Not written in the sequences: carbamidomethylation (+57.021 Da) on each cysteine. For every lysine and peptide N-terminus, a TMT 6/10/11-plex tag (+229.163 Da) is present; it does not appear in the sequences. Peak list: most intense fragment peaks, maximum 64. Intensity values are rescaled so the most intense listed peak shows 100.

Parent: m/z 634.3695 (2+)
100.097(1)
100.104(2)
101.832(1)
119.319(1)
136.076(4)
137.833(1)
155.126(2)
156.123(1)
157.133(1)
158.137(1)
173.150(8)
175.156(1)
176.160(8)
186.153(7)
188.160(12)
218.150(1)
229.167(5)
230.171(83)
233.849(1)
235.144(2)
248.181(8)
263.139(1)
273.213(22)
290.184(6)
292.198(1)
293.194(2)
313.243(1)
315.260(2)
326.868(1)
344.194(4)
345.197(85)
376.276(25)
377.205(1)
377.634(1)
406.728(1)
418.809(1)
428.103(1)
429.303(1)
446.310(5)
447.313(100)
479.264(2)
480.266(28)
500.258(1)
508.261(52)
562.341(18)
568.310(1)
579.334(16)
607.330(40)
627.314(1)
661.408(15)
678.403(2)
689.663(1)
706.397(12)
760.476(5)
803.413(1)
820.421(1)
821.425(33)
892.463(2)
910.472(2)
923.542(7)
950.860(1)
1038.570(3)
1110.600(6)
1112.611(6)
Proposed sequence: DYVVDAK [high, 99%]
Mods: only the fixed ones; Molecular formula: C52[13C]8H96N10[15N]2O17; Error: +1.5 ppm; Cleavages seen: 6 of 6; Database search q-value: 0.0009; Measured neutral mass: 1266.724 Da; Order not shown by the fragments: none
Peak assignments:
m/z 447.313: y2+
m/z 345.197: b1+
m/z 230.171: tag ion
m/z 508.261: b2+
m/z 607.330: b3+
m/z 821.425: b5+
m/z 480.266: a2+
m/z 376.276: y1+
m/z 562.341: y3+
m/z 579.334: a3+
m/z 661.408: y4+
m/z 706.397: b4+
m/z 923.542: y6+
m/z 760.476: y5+
m/z 136.076: imm Y
m/z 235.144: int YV-CO
m/z 892.463: b6+
m/z 678.403: a4+
m/z 803.413: b5-H2O+
m/z 429.303: y2-H2O+
m/z 263.139: int YV

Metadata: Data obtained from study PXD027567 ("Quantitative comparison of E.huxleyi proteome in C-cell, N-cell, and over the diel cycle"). The material is from Emiliania huxleyi. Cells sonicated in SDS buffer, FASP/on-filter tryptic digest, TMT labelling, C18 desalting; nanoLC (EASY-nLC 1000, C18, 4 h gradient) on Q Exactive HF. Digest: trypsin. Precursors were fragmented using HCD; instrument: Q Exactive HF.